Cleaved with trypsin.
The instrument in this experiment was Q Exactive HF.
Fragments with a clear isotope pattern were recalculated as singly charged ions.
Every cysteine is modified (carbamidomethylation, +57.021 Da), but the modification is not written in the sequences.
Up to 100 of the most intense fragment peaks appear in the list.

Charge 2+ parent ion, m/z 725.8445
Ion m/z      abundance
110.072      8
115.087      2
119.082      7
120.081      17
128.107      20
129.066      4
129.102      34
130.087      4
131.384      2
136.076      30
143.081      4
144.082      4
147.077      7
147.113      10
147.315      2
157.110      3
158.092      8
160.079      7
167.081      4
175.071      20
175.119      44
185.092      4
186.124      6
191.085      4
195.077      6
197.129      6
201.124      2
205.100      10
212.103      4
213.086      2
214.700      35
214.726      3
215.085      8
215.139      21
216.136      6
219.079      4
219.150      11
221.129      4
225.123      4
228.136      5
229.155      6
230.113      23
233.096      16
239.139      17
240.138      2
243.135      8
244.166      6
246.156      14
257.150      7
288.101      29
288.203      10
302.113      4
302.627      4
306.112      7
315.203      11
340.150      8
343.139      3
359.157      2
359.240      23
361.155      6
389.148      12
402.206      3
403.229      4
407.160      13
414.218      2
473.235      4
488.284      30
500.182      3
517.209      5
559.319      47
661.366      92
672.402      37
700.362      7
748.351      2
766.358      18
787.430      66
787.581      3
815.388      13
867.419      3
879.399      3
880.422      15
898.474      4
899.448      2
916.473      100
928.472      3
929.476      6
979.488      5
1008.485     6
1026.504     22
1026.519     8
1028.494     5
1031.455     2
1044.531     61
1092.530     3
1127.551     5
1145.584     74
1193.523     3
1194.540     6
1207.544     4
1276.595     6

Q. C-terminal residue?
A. Arginine (R)

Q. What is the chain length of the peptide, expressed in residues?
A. Residue count: 13.

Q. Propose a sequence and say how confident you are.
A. SSMTQEDLAELAR
Probability correct: 99%
Competing matches: none close

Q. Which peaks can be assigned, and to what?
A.
* 147.077 = a2
* 157.110 = y1-H2O
* 158.092 = y1-NH3
* 175.071 = b2
* 175.119 = y1
* 191.085 = internal SM-CO
* 205.100 = internal MT-CO
* 212.103 = internal TQ-H2O
* 215.085 = internal MT-H2O
* 215.139 = internal EL-CO
* 219.079 = internal SM
* 225.123 = internal EL-H2O
* 230.113 = internal TQ
* 233.096 = internal MT
* 243.135 = internal EL
* 246.156 = y2
* 288.101 = b3-H2O
* 306.112 = b3
* 359.157 = internal TQE
* 359.240 = y3
* 361.155 = internal MTQ
* 389.148 = b4-H2O
* 407.160 = b4
* 488.284 = y4
* 517.209 = b5-H2O
* 559.319 = y5
* 672.402 = y6
* 787.430 = y7
* 899.448 = y8-NH3
* 916.473 = y8
* 1026.519 = y9-H2O
* 1044.531 = y9
* 1145.584 = y10

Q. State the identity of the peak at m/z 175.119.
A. m/z 175.119, ion y1, the last residue (R), charge 1+.

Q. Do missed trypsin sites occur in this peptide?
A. Missed cleavages: none.

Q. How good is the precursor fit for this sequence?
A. Expected m/z 725.8458; deviation -1.7 ppm.

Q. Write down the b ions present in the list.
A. b2, b3 and b4.